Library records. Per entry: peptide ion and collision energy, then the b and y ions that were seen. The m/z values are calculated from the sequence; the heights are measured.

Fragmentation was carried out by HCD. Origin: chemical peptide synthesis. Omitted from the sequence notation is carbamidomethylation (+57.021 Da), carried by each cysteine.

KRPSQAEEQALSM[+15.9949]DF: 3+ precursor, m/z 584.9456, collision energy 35
• 166.086;1000 y1
• 563.286;406 b10++
• 281.113;268 y2
• 527.767;244 b9++
• 619.828;140 b11++
• 463.738;90 b8++
• 285.203;79 b2
• 797.426;77 b7
• 597.347;73 b5
• 399.217;70 b7++
• 663.344;66 b12++
• 668.384;57 b6
• 1125.565;56 b10
• 926.469;56 b8
• 794.375;48 b14++
• 428.149;45 y3
• 334.696;41 b6++
• 1054.528;37 b9
• 515.181;24 y4
• 299.177;23 b5++
• 1238.649;19 b11
• 736.862;12 b13++
• 235.148;7 b4++

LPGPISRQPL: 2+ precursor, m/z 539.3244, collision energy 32
• 482.782;1000 y9++
• 867.505;772 y8
• 405.745;394 y7++
• 600.346;313 y5
• 810.483;251 y7
• 229.155;159 y2
• 964.557;148 y9
• 713.430;129 y6
• 211.144;107 b2
• 434.256;71 y8++
• 268.166;49 b3
• 513.314;42 y4
• 849.494;40 b8
• 365.218;32 b4
• 473.777;26 b9++
• 425.251;26 b8++
• 721.436;14 b7
• 357.213;11 y3
• 357.219;11 y6++
• 132.102;9 y1
• 478.302;9 b5

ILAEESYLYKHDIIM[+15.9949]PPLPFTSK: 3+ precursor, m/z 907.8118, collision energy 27
• 886.503;1000 y8
• 1248.130;423 y21++
• 227.175;373 b2
• 918.466;278 b15++
• 579.314;213 y5
• 731.864;191 b12++
• 1033.539;189 y9
• 788.406;184 b13++
• 1083.569;174 y18++
• 919.477;152 b8
• 789.451;125 y7
• 844.948;120 b14++
• 1148.090;116 y19++
• 1212.611;112 y20++
• 443.755;106 y8++
• 958.521;98 y16++
• 298.213;97 b3
• 1146.623;89 y10
• 1040.053;87 y17++
• 901.979;73 y15++
• 820.447;65 y14++
• 806.393;63 b7
• 427.255;62 b4
• 517.273;58 y9++
• 756.400;56 y13++
• 1072.061;52 b18++
• 556.298;45 b5
• 1462.721;44 b12
• 234.145;41 y2
• 335.193;39 y3
• 1304.672;38 y22++
• 1511.793;29 y13
• 1259.707;29 y11
• 573.815;28 y10++
• 1835.925;26 b15
• 643.330;26 b6
• 1374.734;25 y12
• 966.992;24 b16++
• 1688.889;24 b14
• 1575.805;24 b13
• 1015.519;24 b17++
• 1194.121;22 b20++
• 147.113;16 y1
• 1244.645;13 b21++
• 1288.161;11 b22++
• 1120.587;10 b19++
• 630.357;9 y11++
• 674.351;9 b11++

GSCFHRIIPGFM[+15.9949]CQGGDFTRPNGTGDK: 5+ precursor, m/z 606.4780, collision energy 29
• 661.310;1000 y13++
• 636.819;593 b11++
• 563.285;324 b10++
• 710.337;281 b12++
• 486.248;226 b8++
• 632.799;206 y12++
• 546.775;205 y10++
• 971.488;189 b8
• 725.339;129 y14++
• 805.355;113 y15++
• 604.289;112 y11++
• 429.706;107 b7++
• 147.113;95 y1
• 473.894;94 b12+++
• 473.241;83 y9++
• 688.326;77 y7
• 686.632;51 y19+++
• 537.239;37 y15+++
• 319.161;37 y3
• 477.230;36 y5
• 858.404;34 b7
• 373.164;33 b6++
• 790.352;32 b13++
• 262.140;27 y2
• 844.427;26 y8
• 534.774;23 b9++
• 945.475;22 y9
• 422.717;18 y8++
• 1125.562;17 b10
• 145.061;17 b2
• 527.237;12 b13+++
• 305.091;11 b3
• 420.209;11 y4
• 364.853;11 y10+++
• 295.113;9 b5++

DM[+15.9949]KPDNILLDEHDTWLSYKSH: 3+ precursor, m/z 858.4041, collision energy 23
• 1092.024;1000 y18++
• 156.077;431 y1
• 243.109;352 y2
• 1021.510;237 y8
• 776.851;206 b13++
• 263.070;206 b2
• 701.823;165 y11++
• 1166.052;156 b19++
• 1043.497;134 y17++
• 734.383;117 y6
• 719.338;115 b12++
• 1136.537;113 y9
• 1171.566;112 b10
• 976.957;107 b16++
• 621.299;105 y5
• 1156.071;103 y19++
• 637.302;101 y10++
• 488.217;97 b4
• 1102.004;93 b18++
• 985.984;92 y16++
• 1020.473;84 b17++